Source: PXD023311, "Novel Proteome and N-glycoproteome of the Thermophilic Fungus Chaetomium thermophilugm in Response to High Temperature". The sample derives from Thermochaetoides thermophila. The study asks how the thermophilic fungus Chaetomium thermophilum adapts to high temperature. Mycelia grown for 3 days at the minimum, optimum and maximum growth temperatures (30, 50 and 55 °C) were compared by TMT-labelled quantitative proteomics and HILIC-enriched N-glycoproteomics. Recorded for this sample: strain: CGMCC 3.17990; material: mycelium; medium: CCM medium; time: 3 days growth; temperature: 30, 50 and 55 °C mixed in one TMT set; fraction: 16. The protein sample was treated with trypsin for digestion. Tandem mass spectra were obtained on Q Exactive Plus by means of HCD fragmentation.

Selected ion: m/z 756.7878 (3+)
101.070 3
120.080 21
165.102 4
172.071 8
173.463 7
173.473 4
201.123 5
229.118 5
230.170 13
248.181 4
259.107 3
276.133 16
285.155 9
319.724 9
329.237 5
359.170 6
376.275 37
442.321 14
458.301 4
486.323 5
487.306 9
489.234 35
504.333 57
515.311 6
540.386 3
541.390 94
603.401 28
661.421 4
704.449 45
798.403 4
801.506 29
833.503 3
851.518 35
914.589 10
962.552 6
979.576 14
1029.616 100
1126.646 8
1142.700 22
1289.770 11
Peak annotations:
mz,ion
101.070,immonium Q
120.080,immonium F
201.123,int. TV
229.118,int. LD
230.170,cleaved tag
276.133,int. FQ
329.237,b(1)
376.275,y(1)
442.321,b(2)
486.323,y(2)-H2O
487.306,y(2)-NH3
489.234,int. PYLD
504.333,y(2)
541.390,b(3)
603.401,y(3)
704.449,y(4)
801.506,b(5)
833.503,y(5)-H2O
851.518,y(5)
914.589,b(6)
962.552,y(6)-NH3
979.576,y(6)
1029.616,b(7)
1126.646,y(7)
1142.700,b(8)
1289.770,b(9)
Proposed peptides:
- (+229.16)-VLVPYLDIFQFTVQK(+229.16) 0.90
Mods: a TMT 6/10/11-plex tag on the N-terminus and a TMT 6/10/11-plex tag on K15
Elemental formula: C105[13C]8H176N20[15N]2O26
Calculated mass: 2267.3335 Da
Precursor error: +3.5 ppm
Intensity explained: 89%
Cleavages seen: 13 of 14
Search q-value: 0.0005
Neutral mass: 2267.342 Da